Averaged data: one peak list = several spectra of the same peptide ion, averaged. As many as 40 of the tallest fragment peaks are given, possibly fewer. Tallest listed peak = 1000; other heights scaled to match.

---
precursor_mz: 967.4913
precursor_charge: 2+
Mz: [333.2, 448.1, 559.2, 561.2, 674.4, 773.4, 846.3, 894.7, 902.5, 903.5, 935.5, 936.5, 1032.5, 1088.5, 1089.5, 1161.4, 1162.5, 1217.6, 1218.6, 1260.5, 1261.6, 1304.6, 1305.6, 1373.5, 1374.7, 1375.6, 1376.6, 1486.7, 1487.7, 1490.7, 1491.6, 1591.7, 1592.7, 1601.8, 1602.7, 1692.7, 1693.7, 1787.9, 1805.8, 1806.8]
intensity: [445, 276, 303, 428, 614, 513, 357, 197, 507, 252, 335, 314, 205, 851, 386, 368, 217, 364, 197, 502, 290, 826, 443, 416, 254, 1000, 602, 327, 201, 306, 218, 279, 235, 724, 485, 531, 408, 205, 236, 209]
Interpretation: KLTTDASEWEVLLDGEK
Estimated confidence: almost certain, 99%
Other possibilities: none
Calculated monoisotopic mass: 1932.9680 Da; Explained intensity: 96%; Source protein: UDP-N-acetylmuramate--L-alanyl-gamma-D-glutamyl-meso-2,6-diaminoheptandioate ligase (mpl, P37773); Species: Escherichia coli; Residues whose order the peaks leave open: G15-E16
Assignments: 333.2 [y(3)]; 448.1 [y(4)]; 559.2 [b(5)]; 561.2 [y(5)]; 674.4 [y(6)]; 773.4 [y(7)]; 846.3 [b(8)]; 894.7 [b(16)++ or y(16)-H2O++]; 902.5 [y(8)]; 903.5 [y(8) M+1]; 1032.5 [b(9)]; 1088.5 [y(9)]; 1089.5 [y(9) M+1]; 1161.4 [b(10)]; 1162.5 [b(10) M+1]; 1217.6 [y(10)]; 1218.6 [y(10) M+1]; 1260.5 [b(11)]; 1261.6 [b(11) M+1]; 1304.6 [y(11)]; 1305.6 [y(11) M+1]; 1373.5 [b(12)]; 1374.7 [b(12) M+1]; 1375.6 [y(12)]; 1376.6 [y(12) M+1]; 1486.7 [b(13)]; 1487.7 [b(13) M+1]; 1490.7 [y(13)]; 1491.6 [y(13) M+1]; 1591.7 [y(14)]; 1592.7 [y(14) M+1]; 1601.8 [b(14)]; 1602.7 [b(14) M+1]; 1692.7 [y(15)]; 1693.7 [y(15) M+1]; 1787.9 [b(16)]; 1805.8 [y(16)]; 1806.8 [y(16) M+1]

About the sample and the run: The sample was prepared from Escherichia coli. These are CID spectra. Fragment tolerance: 0.5 m/z.